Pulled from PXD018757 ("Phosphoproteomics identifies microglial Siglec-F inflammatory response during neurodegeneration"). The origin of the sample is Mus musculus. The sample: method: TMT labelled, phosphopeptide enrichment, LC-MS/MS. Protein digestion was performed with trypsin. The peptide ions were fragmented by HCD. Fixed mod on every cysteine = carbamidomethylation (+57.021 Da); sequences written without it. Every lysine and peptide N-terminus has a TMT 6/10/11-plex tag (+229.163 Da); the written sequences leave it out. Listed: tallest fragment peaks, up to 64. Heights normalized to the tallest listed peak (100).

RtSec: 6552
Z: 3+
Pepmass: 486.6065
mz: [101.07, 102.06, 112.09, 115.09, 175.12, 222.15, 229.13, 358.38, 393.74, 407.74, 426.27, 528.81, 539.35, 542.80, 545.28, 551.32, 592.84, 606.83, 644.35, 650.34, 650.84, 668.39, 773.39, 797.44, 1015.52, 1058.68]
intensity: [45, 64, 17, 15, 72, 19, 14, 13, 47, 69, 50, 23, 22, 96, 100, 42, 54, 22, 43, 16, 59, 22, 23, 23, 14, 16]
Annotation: y1 +R (175.12), y5 (545.28), y6 +V (644.35), y7 +E (773.39), y9 +LE (1015.52), b2^2+ +GR (222.15), b5^2+ +LEE (407.74), b8^2+ +VGN (542.80), b9^2+ +Q (606.83), y2-NH3 (229.13), b2-NH3 (426.27), b3-NH3 (539.35), b4-NH3 (668.39), b5-NH3 (797.44), imm(Q) (101.07), imm(E) (102.06), imm(R-NH3) (112.09)
Possible peptides: {"GRLEEVGNQAR": "99%"}
Modified residues: only the fixed ones; Formula: C57[13C]4H105N20[15N]O20; Calculated mass: 1456.7949 Da; Intensity explained: 72%; Cleavages seen: 7 of 10; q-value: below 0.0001; Protein: Apolipoprotein E (Apoe, P08226); Taxon: Mus musculus; Precursor neutral mass: 1456.798 Da; Order not fixed by the main ion series: G1-R2, L3-E4, G7-N8